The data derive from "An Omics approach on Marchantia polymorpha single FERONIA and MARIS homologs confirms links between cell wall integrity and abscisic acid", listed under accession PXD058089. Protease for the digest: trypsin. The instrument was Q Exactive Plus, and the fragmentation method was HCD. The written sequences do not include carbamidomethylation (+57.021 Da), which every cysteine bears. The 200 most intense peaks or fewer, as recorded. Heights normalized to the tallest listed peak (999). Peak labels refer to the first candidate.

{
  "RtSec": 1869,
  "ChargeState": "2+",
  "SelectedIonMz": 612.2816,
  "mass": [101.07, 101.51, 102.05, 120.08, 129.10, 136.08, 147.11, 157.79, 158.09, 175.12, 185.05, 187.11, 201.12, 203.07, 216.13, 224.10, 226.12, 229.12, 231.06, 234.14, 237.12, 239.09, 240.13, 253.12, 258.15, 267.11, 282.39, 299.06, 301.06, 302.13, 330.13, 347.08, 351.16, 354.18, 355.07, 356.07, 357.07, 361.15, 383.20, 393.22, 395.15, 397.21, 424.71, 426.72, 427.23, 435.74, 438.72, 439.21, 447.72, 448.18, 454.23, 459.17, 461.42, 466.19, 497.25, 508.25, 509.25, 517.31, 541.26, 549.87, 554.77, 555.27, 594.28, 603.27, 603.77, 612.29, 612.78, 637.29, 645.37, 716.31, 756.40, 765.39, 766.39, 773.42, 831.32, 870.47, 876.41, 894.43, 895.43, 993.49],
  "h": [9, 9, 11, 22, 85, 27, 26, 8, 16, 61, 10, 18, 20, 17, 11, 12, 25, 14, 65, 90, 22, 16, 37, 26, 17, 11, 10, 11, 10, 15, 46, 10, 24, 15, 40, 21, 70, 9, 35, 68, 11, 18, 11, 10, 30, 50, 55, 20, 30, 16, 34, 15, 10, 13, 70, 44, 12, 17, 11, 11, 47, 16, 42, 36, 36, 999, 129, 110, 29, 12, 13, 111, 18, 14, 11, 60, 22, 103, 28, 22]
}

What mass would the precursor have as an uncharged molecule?
That works out to 1222.549 Da: (m/z − 1.00728) × 2.

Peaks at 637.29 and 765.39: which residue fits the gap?
Difference 128.10, in line with lysine (K) (residue mass 128.09).

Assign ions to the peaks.
102.05 imm(E), 120.08 imm(F), 158.09 y1-17, 175.12 y1, 201.12 int VE-28, 203.07 a2, 229.12 int VE, 231.06 b2, 240.13 int EK-18, 258.15 int EK, 302.13 a3, 330.13 b3, 383.20 y6^2, 393.22 y3, 438.72 y7-18^2, 447.72 y7^2, 459.17 b4, 497.25 y8^2, 508.25 y4, 509.25 y4 M+1, 554.77 y9^2, 555.27 y9^2 M+1, 603.27 p-18^2, 603.77 p-17^2, 637.29 y5, 716.31 b6, 765.39 y6, 766.39 y6 M+1, 876.41 y7-18, 894.43 y7, 895.43 y7 M+1, 993.49 y8

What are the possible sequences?
DDVEKEDAFR, probability 0.99

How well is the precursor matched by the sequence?
From the calculated m/z, 612.2806, an error of +1.7 ppm follows.